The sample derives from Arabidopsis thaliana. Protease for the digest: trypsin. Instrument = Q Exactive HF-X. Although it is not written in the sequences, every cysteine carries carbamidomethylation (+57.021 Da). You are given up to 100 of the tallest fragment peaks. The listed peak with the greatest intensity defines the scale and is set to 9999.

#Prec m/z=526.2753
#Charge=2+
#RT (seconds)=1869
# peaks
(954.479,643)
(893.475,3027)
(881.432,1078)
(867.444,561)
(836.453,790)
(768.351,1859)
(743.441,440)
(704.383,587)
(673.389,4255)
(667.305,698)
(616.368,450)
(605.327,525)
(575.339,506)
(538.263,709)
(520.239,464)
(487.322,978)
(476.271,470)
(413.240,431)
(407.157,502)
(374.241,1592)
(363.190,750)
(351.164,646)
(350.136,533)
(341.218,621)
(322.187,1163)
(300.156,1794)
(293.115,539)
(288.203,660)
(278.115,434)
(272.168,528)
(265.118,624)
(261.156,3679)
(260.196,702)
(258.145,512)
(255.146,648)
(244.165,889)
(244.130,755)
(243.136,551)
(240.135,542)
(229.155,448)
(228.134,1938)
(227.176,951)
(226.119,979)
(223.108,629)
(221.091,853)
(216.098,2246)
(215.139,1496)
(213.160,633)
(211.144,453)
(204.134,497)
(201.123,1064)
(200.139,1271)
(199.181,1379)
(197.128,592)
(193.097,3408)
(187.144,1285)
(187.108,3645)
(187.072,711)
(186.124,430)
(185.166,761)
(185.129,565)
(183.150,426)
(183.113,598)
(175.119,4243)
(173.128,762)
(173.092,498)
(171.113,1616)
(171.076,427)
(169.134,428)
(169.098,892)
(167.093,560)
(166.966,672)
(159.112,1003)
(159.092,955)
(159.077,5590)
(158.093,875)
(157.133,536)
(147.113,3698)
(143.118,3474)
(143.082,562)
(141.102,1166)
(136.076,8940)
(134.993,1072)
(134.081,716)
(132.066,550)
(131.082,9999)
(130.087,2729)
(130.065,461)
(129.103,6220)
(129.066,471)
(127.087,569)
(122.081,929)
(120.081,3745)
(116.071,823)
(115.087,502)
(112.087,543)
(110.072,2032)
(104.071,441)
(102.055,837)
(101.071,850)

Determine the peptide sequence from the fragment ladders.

Neutral precursor mass: 1050.536 Da, from m/z 526.2753 at charge 2+.

With water plus a proton (19.018) as the starting point, the y ladder from the C-terminus reads:
y1 147.113: +128.095 = K
y2 261.156: +114.043 = N
y3 374.241: +113.085 = L/I
y4 487.322: +113.081 = L/I
y5 616.368: +129.046 = E
y6 673.389: +57.021 = G
y7 836.453: +163.064 = Y
y8 893.475: +57.022 = G
From the final y ion to the whole peptide (MH+): 158.07 = possibly A + S, or G + T

b-ion series, N-terminus onward, starting at 1.007 (a proton):
b2 159.077: +158.070 = possibly A + S, or G + T
b3 216.098: +57.021 = G

From these steps alone: [158.070]GYGELLNK. Leu and Ile weigh the same, so both are written L.

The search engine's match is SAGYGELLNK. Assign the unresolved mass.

The gap of 158.070 is SA, calculated 158.069.
The whole peptide comes to 1050.535 Da, against 1050.536 measured.

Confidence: almost certain
Identified fragments: Imm-E = 102.06; y1-H2O = 129.10; y1-NH3 = 130.09; a2 = 131.08; Imm-Y = 136.08; y1 = 147.11; b2 = 159.08; b3 = 216.10; y2-NH3 = 244.13; y2 = 261.16; internal GYG = 278.12; internal GEL = 300.16; internal LLN = 341.22; internal YGE = 350.14; y3 = 374.24; internal GYGE = 407.16; internal GELL = 413.24; y4 = 487.32; y5 = 616.37; y6 = 673.39; y7 = 836.45; y8 = 893.48